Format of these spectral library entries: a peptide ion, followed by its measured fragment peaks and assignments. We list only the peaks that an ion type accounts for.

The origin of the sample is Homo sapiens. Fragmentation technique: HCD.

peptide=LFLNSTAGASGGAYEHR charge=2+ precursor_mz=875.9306
110.071 449 imm(H)
120.081 636 imm(F)
136.076 116 imm(Y)
175.119 623 y1
200.138 77 LN-CO internal
202.081 231 NS internal
228.134 219 LN internal
233.164 691 a2
261.160 999 b2
312.177 503 y2
374.242 252 b3
375.201 72 FLN internal
675.318 69 y5
745.851 91 y15 2+
789.363 335 y7
858.442 74 b9-NH3
947.427 266 y9
1004.453 964 y10
1075.489 884 y11
1176.533 430 y12
1245.548 65 y13-H2O
1263.579 457 y13
1377.612 335 y14
P(correct): 99%

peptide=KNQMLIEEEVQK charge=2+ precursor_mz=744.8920
129.102 999 y1-H2O
130.086 280 y1-NH3
147.113 281 y1
225.134 98 b2-H2O
226.118 315 b2-NH3
228.134 164 VQ internal
241.082 167 EE-H2O internal
243.110 353 NQ internal
243.148 253 b2
257.161 453 y2-H2O
258.145 713 y2-NH3
259.092 172 EE internal
275.171 471 y2
353.191 176 b3-H2O
354.176 335 b3-NH3
358.160 66 EEV internal
370.125 153 EEE-H2O internal
371.203 83 b3
372.175 65 y6-H2O 2+
373.191 41 QML internal
374.148 321 NQM internal
374.239 439 y3
388.135 164 EEE internal
485.208 140 b4-NH3
485.274 108 y4-H2O
501.219 102 IEEE internal
503.284 361 y4
587.334 83 a5
597.316 40 b5-H2O
598.299 213 b5-NH3
614.317 143 y5-H2O
615.329 330 b5
632.327 439 y5
711.385 183 b6-NH3
728.425 316 b6
736.375 195 parent-NH3 2+
761.368 738 y6
839.445 42 b7-H2O
840.429 82 b7-NH3
857.450 187 b7
874.451 849 y7
968.485 70 b8-H2O
986.501 165 b8
987.535 724 y8
1098.518 108 b9-NH3
1115.545 302 b9
1118.574 464 y9
1214.604 179 b10
1228.629 40 y10-H2O
1229.620 233 y10-NH3
1246.640 189 y10
1342.660 81 b11
1343.659 124 y11-NH3
1360.679 346 y11
P(correct): 99%

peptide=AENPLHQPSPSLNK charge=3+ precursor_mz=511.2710
101.071 42 imm(Q)
102.056 370 imm(E)
110.072 346 imm(H)
129.103 619 y1-H2O
130.087 296 y1-NH3
131.082 31 y2 2+
147.113 451 y1
157.097 45 PS-CO internal
167.082 98 PS-H2O internal
173.092 999 a2
173.128 32 SL-CO internal
183.114 83 SL-H2O internal
184.108 35 NP-CO internal
185.092 46 PS internal
201.087 638 b2
201.124 99 SL internal
212.103 140 NP internal
226.082 103 EN-H2O internal
226.119 195 QP internal
244.091 43 EN internal
244.130 49 y2-NH3
251.150 88 LH internal
261.157 241 y2
266.126 216 HQ internal
279.667 37 y5 2+
315.130 114 b3
325.188 119 NPL internal
348.204 36 PLH internal
374.239 42 y3
379.208 29 LHQ internal
450.211 33 HQPS internal
476.265 135 PLHQ internal
504.268 278 y9 2+
558.325 487 y5
560.811 43 y10 2+
609.336 282 y11 2+
644.310 36 b6-H2O
666.358 233 y12 2+
742.411 525 y7
852.452 46 y8-H2O
853.446 159 y8-NH3
1007.522 129 y9
P(correct): 99%

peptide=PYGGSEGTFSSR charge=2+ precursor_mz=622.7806
136.076 103 imm(Y)
175.118 34 y1
221.091 22 YG internal
233.128 628 a2
261.123 179 b2
262.151 12 y2
318.145 71 b3
349.182 32 y3
375.166 27 b4
455.205 12 y9-H2O 2+
462.196 23 b5
496.250 29 y4
574.255 42 y11 2+
591.243 20 b6
597.296 34 y5
613.777 54 parent-H2O 2+
654.321 177 y6
783.361 79 y7
870.395 87 y8
927.417 125 y9
966.423 43 y10-H2O
984.437 999 y10
1130.479 23 y11-NH3
1147.500 397 y11
P(correct): 99%

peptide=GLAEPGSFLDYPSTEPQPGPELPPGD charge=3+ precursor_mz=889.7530
136.075 21 imm(Y)
143.118 22 a2
155.081 44 PG internal
171.113 39 b2
173.092 10 AE-CO internal
195.112 15 PP internal
201.087 46 AE internal
226.118 58 PQ internal
227.102 40 EP internal
242.149 61 b3
252.134 28 PGP internal
284.124 22 EPG internal
288.118 283 y3
340.186 51 PEL internal
343.198 24 a4
353.181 28 b4-H2O
367.164 10 y4-H2O
371.194 42 b4
380.193 13 PQPG internal
381.176 135 PGPE internal
385.171 999 y4
415.181 30 PSTE internal
494.260 151 PGPEL internal
498.254 22 y5
502.266 20 PGSFL internal
591.314 24 PGPELP internal
606.287 34 PQPGPE internal
612.295 18 b7
617.291 89 PGSFLD internal
640.291 31 PSTEPQ internal
724.347 15 y7
741.349 10 b8-H2O
759.366 29 b8
872.453 21 b9
878.423 113 y9
987.475 28 b10
1103.533 50 y11
1132.524 22 b11-H2O
1150.540 92 b11
1564.703 22 b15
P(correct): 99%